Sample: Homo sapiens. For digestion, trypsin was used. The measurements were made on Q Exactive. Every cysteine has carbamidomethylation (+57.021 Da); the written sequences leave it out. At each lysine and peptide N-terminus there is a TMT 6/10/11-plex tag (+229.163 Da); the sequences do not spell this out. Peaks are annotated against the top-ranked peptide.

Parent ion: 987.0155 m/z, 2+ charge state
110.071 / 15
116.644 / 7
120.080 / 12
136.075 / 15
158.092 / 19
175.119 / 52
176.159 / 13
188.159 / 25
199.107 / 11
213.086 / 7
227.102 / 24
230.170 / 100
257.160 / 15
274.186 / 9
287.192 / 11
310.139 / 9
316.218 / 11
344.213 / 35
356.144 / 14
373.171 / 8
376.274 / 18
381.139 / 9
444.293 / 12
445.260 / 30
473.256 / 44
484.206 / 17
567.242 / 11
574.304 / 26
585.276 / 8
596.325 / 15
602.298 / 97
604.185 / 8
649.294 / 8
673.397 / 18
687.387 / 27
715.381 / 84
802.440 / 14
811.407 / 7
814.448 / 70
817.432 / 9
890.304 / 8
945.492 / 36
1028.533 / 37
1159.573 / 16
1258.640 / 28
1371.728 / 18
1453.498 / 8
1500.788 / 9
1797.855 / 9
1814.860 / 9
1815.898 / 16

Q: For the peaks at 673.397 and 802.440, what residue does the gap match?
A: Peak-to-peak difference 129.043; matches glutamate (E), residue mass 129.043.

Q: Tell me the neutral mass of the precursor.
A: It comes to 1972.016 Da, via (m/z − 1.00728) × 2.

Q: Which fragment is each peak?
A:
| m/z | ion |
|---|---|
| 230.170 | whole tag |
| 602.298 | b3 |
| 715.381 | b4 |
| 814.448 | b5 |
| 175.119 | y1 |
| 473.256 | b2 |
| 1028.533 | y9 |
| 945.492 | b6 |
| 344.213 | b1 |
| 445.260 | a2 |
| 1258.640 | y11 |
| 687.387 | a4 |
| 574.304 | a3 |
| 227.102 | internal PE |
| 158.092 | y1-17 |
| 1371.728 | y12 |
| 673.397 | y6 |
| 484.206 | internal PEEQ |
| 1159.573 | y10 |
| 257.160 | y2-17 |
| 356.144 | internal PEE |
| 802.440 | y7 |
| 444.293 | y4 |
| 316.218 | a1 |
| 199.107 | internal PE-28 |
| 274.186 | y2 |
| 585.276 | b3-17 |

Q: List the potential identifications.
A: NEEIVMPEEQTGLVR
Estimated confidence: high, 99%

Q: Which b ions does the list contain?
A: b1, b2, b3, b4, b5 and b6.

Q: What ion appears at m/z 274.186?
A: That's y2 at m/z 274.186, in other words the last 2 residues (VR), charge 1+.